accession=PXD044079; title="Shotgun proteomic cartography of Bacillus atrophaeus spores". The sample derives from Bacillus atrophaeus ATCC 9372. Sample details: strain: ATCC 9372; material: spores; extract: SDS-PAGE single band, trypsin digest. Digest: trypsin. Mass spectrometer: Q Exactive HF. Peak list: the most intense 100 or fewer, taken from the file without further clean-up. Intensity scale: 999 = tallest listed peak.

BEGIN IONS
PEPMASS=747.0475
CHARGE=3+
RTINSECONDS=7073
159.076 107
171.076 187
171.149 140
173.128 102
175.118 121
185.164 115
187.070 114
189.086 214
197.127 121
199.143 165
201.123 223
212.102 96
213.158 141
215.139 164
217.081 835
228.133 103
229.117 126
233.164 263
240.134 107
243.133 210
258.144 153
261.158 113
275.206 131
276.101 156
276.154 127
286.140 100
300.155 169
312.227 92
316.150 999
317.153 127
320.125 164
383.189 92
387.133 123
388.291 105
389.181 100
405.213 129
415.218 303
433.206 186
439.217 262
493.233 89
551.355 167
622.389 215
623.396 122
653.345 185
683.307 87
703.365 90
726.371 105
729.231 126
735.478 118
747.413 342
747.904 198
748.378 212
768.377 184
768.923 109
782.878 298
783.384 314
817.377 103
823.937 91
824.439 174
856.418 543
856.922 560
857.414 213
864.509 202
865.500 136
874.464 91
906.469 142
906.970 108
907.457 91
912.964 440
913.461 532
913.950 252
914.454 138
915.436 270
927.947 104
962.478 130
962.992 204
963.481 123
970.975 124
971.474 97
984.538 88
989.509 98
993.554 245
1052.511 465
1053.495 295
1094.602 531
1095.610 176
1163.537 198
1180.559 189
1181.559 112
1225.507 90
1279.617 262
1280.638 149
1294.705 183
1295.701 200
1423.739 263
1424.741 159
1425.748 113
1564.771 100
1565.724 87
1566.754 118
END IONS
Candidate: TDVVLFGDIVQHFDTLYEK
Posterior probability: 99%
Explained intensity: 43%; Bonds covered: 13 of 18; From protein: NAD-dependent protein deacetylase (cobB, A0ABN3ZBB2); Observed mass: 2238.121 Da
What each peak is: 316.150 (b(3)); 217.081 (b(2)); 856.922 (y(14)^2+i); 856.418 (y(14)^2); 913.461 (y(15)^2+i); 1052.511 (y(8)); 912.964 (y(15)^2); 783.384 (y(13)^2+i); 415.218 (b(4)); 782.878 (y(13)^2); 915.436 (y(7)); 1279.617 (y(10)); 439.217 (y(3)); 189.086 (a(2)); 1163.537 (y(9)-NH3); 1180.559 (y(9)); 433.206 (internal-LFGD); 653.345 (y(5)); 768.377 (y(6)); 320.125 (internal-FGD); 258.144 (y(2)-H2O); 962.478 (y(16)^2); 276.154 (y(2)); 317.153 (b(3)+i); 1181.559 (y(9)+i); 286.140 (internal-GDI); 1564.771 (y(13)); 312.227 (internal-VVL)
Further peaks fit a co-eluting peptide: ADLEM[Oxidation]QIESLTEELAYLKK, 3+, precursor 747.39. Ions: 187.070 (b(2)); 275.206 (y(2)); 300.155 (b(3)); 388.291 (y(3)); 551.355 (y(4)); 622.389 (y(5)); 735.478 (y(6)); 817.377 (b(7)); 993.554 (y(8)); 1094.602 (y(9))